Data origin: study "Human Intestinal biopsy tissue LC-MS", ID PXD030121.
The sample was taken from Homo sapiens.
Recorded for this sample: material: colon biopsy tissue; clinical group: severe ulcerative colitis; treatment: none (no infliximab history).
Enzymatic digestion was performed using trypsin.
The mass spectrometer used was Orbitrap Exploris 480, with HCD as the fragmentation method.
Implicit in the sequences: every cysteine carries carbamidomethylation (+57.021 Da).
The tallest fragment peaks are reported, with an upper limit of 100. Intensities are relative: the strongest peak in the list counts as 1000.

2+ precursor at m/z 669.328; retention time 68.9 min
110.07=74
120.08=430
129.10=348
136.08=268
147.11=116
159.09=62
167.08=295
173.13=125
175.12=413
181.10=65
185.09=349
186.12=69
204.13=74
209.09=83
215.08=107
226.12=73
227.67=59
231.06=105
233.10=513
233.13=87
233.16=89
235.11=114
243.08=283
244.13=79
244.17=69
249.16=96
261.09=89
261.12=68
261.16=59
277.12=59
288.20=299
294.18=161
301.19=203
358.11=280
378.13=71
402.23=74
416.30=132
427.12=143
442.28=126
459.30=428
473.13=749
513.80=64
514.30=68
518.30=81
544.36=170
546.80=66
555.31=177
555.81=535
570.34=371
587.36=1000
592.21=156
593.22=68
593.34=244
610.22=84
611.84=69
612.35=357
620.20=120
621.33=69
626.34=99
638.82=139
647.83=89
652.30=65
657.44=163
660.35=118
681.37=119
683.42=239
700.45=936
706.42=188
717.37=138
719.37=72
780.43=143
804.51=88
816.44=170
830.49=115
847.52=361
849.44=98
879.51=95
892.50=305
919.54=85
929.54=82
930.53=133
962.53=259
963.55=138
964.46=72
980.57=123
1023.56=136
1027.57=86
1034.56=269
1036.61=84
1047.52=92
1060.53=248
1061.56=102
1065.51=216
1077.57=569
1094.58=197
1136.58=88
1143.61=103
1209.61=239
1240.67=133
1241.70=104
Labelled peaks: 175.12 y1 | 288.20 y2 | 459.30 y3 | 587.36 y4 | 700.45 y5 | 847.52 y6 | 962.53 y7 | 1077.57 y8 | 261.09 b2 | 442.28 y3-17 | 570.34 y4-17 | 683.42 y5-17 | 830.49 y6-17 | 243.08 b2-18 | 358.11 b3-18 | 473.13 b4-18 | 620.20 b5-18 | 233.10 a2 | 231.06 internal DD | 378.13 internal DDF | 120.08 Imm-F
Putative IDs: {"EMDDFLQK(+43.01)LR": "90%"}
Mods: carbamylation on K8; Formula: C57H92N16O19S; Theoretical neutral mass: 1336.6445 Da; Backbone bonds with an ion: 8 of 9; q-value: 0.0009; Taxon: Homo sapiens